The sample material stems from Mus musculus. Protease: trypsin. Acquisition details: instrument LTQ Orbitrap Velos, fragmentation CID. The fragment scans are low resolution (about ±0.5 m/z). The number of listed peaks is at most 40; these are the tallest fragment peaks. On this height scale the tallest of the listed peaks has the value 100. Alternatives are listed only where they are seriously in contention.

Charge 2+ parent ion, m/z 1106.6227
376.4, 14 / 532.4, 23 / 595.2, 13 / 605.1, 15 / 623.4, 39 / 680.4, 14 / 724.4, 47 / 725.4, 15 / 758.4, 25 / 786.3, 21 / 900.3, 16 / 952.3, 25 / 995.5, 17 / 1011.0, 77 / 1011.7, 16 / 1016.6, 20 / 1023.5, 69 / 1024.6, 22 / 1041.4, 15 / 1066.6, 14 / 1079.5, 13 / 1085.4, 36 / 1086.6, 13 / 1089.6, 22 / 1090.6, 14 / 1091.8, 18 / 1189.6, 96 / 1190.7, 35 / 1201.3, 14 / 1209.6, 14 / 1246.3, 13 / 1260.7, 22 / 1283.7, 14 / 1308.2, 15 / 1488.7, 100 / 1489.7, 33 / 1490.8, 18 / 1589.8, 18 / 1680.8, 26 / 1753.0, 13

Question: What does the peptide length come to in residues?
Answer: Number of residues: 16.

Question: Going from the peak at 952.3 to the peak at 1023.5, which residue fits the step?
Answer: For a gap of 71.2, the match is alanine (A), with residue mass 71.0.

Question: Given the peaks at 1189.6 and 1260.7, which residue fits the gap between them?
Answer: Gap of 71.1 observed, consistent with residue mass 71.0 for alanine (A).

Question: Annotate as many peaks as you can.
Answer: 376.4 [y1], 532.4 [y3], 758.4 [y5], 1189.6 [y9], 1260.7 [y10], 1488.7 [y12], 1589.8 [y13], 1753.0 [y14], 623.4 [b3], 724.4 [b4], 952.3 [b6], 1023.5 [b7], 1680.8 [b13], 786.3 [y13-H2O^2], 605.1 [b3-H2O], 595.2 [a3], 995.5 [a7], 725.4 [b4 isotope], 1024.6 [b7 isotope], 1190.7 [y9 isotope], 1489.7 [y12 isotope]

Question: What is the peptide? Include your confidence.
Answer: [TMT6plex]-VMYTPMAPGNYLIGVK[TMT6plex] (confident, 99%)

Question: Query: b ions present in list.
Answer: b3, b4, b6, b7 and b13.

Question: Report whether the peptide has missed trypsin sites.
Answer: No, none.